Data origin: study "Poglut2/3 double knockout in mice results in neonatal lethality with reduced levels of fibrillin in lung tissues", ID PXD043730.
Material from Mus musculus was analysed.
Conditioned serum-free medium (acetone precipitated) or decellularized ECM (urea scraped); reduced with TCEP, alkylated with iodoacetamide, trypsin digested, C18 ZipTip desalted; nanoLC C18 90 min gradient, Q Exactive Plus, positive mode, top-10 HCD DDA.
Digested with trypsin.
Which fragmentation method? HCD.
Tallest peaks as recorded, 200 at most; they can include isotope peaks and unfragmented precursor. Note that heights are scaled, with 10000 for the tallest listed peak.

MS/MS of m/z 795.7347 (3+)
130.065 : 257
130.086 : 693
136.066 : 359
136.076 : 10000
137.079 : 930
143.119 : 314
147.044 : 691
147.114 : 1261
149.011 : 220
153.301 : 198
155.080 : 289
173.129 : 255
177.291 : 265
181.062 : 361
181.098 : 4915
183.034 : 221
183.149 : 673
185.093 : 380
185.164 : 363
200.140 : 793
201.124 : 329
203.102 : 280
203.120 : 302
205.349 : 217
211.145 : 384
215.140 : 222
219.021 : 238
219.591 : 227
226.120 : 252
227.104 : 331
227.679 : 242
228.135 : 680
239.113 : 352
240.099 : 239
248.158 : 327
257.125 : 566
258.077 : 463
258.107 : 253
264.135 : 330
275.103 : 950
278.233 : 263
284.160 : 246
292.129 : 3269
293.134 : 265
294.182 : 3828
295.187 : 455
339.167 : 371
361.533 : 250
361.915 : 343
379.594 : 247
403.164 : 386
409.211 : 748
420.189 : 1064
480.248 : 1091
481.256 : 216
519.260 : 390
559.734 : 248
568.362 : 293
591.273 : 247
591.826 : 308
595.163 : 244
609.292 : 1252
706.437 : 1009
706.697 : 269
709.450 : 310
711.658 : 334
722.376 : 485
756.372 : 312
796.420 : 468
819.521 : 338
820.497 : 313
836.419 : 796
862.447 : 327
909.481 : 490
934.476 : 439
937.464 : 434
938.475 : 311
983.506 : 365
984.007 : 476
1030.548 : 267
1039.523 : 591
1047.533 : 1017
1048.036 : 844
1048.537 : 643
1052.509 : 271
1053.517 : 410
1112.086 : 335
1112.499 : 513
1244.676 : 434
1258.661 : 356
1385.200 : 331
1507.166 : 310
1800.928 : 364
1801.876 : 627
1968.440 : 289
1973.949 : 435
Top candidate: YQQVALRPEDTFTNIEADFK 99%
PTMs: none | Precursor error: +7.3 ppm | Matched intensity: 56% | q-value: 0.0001 | From protein: Immunoglobulin superfamily member 10 (Igsf10, Q3V1M1)
Fragment matches: {"130.086": "y(1)-NH3", "136.076": "imm. Y", "137.079": "imm. Y isotope", "147.114": "y(1)", "200.140": "internal-QV-CO", "227.104": "internal-PE", "228.135": "internal-QV", "257.125": "internal-QQ", "264.135": "a(2)", "275.103": "b(2)-NH3", "292.129": "b(2)", "293.134": "b(2) isotope", "294.182": "y(2)", "295.187": "y(2) isotope", "403.164": "b(3)-NH3", "409.211": "y(3)", "420.189": "b(3)", "480.248": "y(4)", "481.256": "y(4) isotope", "519.260": "b(4)", "609.292": "y(5)", "722.376": "y(6)", "836.419": "y(7)", "937.464": "y(8)", "938.475": "y(8) isotope", "983.506": "y(17)(2+)", "984.007": "y(17)(2+) isotope", "1047.533": "y(18)(2+)", "1048.036": "y(18)(2+) isotope", "1048.537": "y(18)(2+) 2nd isotope"}